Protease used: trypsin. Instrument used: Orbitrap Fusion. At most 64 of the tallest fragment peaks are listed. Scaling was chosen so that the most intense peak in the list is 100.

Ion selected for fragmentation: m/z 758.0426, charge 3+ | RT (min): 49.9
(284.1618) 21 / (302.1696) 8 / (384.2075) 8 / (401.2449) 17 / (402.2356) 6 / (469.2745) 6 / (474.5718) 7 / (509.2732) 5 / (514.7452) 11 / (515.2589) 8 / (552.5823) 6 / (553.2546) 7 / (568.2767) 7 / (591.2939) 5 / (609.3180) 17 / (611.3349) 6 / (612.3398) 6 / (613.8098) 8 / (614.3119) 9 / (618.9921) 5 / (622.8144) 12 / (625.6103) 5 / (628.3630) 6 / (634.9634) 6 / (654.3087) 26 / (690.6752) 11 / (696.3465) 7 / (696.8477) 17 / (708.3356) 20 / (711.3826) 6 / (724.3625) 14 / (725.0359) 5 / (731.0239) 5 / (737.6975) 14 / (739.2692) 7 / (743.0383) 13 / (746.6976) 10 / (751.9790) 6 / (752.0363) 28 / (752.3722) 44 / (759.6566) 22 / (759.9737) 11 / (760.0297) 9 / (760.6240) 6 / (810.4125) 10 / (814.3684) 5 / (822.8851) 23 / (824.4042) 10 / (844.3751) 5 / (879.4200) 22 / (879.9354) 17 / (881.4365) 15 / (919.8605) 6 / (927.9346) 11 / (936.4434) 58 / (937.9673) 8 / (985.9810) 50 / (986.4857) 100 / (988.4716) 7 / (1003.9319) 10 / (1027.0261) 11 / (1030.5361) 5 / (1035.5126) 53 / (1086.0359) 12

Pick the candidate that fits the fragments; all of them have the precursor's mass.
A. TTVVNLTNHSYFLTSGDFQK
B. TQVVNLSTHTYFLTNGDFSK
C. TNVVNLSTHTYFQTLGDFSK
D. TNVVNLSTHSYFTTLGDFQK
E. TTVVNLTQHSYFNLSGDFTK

E fits best. Per candidate, the matched b and y ions number 9 for A, 5 for B, 3 for C, 1 for D and 14 for E.

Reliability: 0.99
Annotation: 654.31 y6, 881.44 y8, 708.34 y12(2+), 822.89 y14(2+), 879.42 y15(2+), 936.44 y16(2+), 985.98 y17(2+), 1035.51 y18(2+), 690.68 y18(3+), 1086.04 y19(2+), 724.36 y19(3+), 302.17 b3, 401.24 b4, 628.36 b6, 622.81 b11(2+), 696.35 b12(2+), 814.37 y14-NH3(2+), 927.93 y16-NH3(2+), 284.16 b3-H2O, 611.33 b6-NH3, 613.81 b11-H2O(2+), 614.31 b11-NH3(2+), 752.04 p-H2O(3+), 752.37 p-NH3(3+), 986.49 y17(2+) iso1